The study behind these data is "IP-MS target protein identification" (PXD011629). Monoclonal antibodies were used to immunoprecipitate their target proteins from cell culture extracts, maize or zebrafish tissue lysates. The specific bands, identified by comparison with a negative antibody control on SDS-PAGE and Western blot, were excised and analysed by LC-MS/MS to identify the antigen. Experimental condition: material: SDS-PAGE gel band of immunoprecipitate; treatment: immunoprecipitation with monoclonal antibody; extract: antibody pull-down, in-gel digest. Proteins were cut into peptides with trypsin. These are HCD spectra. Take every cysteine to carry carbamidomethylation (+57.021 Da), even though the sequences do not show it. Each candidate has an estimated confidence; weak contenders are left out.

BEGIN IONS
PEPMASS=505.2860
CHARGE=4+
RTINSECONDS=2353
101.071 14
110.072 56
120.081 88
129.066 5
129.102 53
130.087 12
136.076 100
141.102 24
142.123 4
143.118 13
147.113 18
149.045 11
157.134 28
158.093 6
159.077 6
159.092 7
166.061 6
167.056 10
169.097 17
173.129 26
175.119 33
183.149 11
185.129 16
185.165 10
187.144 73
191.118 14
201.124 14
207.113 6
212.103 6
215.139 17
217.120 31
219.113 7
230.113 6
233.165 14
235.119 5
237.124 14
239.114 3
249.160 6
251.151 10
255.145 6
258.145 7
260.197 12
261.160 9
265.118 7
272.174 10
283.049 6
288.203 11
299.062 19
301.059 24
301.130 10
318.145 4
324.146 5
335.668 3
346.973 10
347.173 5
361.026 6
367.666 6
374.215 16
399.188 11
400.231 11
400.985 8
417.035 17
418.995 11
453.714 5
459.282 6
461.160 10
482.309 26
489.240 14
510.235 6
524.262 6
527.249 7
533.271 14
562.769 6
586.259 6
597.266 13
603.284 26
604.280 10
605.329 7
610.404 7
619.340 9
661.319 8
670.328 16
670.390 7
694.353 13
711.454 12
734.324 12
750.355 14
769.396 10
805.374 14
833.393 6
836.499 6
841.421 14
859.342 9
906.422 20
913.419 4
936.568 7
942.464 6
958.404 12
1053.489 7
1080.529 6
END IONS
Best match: LASLGLKFNKIVHSSM(+15.99)TR
Chance of being right: 90%
Formula: C89H152N26O25S | Precursor error: +0.3 ppm | Intensity explained: 23% | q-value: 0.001 | Protein match: Serine/threonine-protein phosphatase PGAM5, mitochondrial (PGAM5, Q96HS1) | Measured neutral mass: 2017.115 Da
Fragment annotation:
175.119  y1 +R
212.103  y3^2+ +M(+15.99)T
510.235  y4 +S
597.266  y5 +S
734.324  y6 +H
367.666  y6^2+
833.393  y7 +V
185.129  b2 +LA
158.093  y1-17
533.271  y5-64
670.328  y6-64
335.668  y6-64^2+
769.396  y7-64
157.134  a2
110.072  imm. H
120.081  imm. F